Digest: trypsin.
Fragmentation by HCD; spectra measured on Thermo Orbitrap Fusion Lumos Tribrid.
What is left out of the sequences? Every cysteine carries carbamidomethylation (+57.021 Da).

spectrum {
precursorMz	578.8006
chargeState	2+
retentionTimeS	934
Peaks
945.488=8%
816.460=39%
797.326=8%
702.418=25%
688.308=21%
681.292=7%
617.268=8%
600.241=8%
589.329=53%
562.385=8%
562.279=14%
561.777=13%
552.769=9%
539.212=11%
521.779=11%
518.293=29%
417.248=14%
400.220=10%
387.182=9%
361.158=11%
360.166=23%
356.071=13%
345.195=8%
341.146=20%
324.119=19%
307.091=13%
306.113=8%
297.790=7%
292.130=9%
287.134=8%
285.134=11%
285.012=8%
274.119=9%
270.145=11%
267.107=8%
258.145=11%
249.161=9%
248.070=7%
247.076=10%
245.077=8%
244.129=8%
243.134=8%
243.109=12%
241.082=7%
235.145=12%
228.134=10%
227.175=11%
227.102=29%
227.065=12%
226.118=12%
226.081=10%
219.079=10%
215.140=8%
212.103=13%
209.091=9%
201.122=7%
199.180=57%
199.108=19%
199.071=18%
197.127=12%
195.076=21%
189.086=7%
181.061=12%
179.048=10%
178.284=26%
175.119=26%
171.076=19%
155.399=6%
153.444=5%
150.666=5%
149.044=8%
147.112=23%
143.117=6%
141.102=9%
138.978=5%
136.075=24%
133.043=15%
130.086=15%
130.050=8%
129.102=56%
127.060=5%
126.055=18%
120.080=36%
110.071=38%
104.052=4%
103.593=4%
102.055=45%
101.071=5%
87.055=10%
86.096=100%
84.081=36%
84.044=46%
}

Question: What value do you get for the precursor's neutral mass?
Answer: 1155.587 Da, the result of (m/z minus 1.00728) times 2.

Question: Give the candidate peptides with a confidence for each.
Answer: NPENLATLER
Certainty: very high

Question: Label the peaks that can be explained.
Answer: 84.044 E-H2O immonium, 86.096 L/I immonium, 87.055 a1, 102.055 E immonium, 175.119 y1, 195.076 b2-NH3, 212.103 b2, 287.134 y2-NH3, 324.119 b3-NH3, 341.146 b3, 400.220 y3-NH3, 417.248 y3, 518.293 y4, 521.779 y9 2+, 589.329 y5, 702.418 y6, 816.460 y7, 945.488 y8